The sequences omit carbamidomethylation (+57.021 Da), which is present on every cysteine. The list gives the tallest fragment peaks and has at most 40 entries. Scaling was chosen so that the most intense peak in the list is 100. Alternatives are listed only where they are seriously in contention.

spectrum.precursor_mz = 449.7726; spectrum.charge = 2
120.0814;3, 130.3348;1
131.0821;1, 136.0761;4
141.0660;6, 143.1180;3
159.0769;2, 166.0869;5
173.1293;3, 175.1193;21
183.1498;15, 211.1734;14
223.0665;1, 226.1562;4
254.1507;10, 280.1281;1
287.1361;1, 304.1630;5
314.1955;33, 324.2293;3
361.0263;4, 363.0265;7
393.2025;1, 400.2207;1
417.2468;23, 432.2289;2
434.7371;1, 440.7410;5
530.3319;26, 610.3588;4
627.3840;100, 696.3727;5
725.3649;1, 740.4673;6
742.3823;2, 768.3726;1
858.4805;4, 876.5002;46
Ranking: {"GTLPLIER": 0.99}
Mods: none
Error: +2.5 ppm
Matched intensity: 64%
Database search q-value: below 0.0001
Source protein: Homospermidine synthase (BruAb2_0078, Q57A05)
Organism: Brucella abortus
Observed mass: 897.531 Da
Order taken from the database: G1-T2
Peak annotations: y1 +R = 175.1193, y2 +E = 304.1630, y3 +I = 417.2468, y4 +L = 530.3319, y5 +P = 627.3840, y5^2 = 314.1955, y6 +L = 740.4673, b2 +GT = 159.0769, y2-NH3 = 287.1361, y3-NH3 = 400.2207, y5-NH3 = 610.3588, b2-H2O = 141.0660, b3-H2O = 254.1507, a2 = 131.0821, int LPL = 324.2293

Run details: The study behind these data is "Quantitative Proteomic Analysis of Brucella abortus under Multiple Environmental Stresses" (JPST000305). The origin of the sample is Brucella abortus. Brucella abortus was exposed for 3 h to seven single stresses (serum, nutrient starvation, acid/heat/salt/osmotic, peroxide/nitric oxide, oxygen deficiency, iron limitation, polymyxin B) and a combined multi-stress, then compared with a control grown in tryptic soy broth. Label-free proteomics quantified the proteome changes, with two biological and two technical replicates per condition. Sample details: strain: 104-M; material: cells. Digestion protease: trypsin. Mass spectrometer used: Q Exactive.